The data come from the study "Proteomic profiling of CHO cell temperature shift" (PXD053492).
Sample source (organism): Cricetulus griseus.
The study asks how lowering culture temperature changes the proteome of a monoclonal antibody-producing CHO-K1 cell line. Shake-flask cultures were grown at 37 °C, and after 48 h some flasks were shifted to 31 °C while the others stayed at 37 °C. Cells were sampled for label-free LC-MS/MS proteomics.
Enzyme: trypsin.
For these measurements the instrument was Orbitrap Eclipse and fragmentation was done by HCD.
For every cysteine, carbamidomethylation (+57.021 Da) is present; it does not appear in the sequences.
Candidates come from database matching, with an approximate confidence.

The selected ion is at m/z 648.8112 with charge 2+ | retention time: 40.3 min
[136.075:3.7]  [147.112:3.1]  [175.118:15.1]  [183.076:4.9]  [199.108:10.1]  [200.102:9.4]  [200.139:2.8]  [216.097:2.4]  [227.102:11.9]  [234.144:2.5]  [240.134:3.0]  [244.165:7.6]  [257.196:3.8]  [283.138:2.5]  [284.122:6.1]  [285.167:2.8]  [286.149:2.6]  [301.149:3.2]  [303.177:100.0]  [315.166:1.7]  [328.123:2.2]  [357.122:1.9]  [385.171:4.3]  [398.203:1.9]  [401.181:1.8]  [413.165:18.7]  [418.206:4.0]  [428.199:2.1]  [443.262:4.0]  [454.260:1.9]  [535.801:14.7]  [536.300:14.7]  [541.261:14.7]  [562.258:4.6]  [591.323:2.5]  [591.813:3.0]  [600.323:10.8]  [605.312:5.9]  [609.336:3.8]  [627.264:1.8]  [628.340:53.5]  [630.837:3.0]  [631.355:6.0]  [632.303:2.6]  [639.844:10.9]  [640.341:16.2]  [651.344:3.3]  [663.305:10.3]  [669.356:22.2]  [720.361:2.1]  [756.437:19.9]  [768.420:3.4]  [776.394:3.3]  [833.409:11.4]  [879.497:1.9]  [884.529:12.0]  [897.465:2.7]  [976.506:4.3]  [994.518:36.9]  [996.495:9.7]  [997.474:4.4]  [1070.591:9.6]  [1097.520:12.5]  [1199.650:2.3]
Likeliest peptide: AQTYGLTGSQDR [85%]; or AQTYGLTGSDQR [10%]
Two adjacent residues could be the other way round.
Modified residues: none | Chemical formula: C53H85N17O21 | Theoretical neutral mass: 1295.6106 Da | Precursor mass error: -2.1 ppm | Matched intensity: 16% | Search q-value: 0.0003 | Taxon: Cricetulus griseus | Measured neutral mass: 1295.608 Da
Explained peaks for the first candidate: y1 (175.118) | y10 (1097.520) | y8 (833.409) | y6 (663.305) | b2 (200.102) | b3-NH3 (284.122) | b2-NH3 (183.076) | y5 (562.258) | y3 (418.206) | Y immonium (136.075) | y7 (776.394) | b3 (301.149) | b3-H2O (283.138) | y3-NH3 (401.181)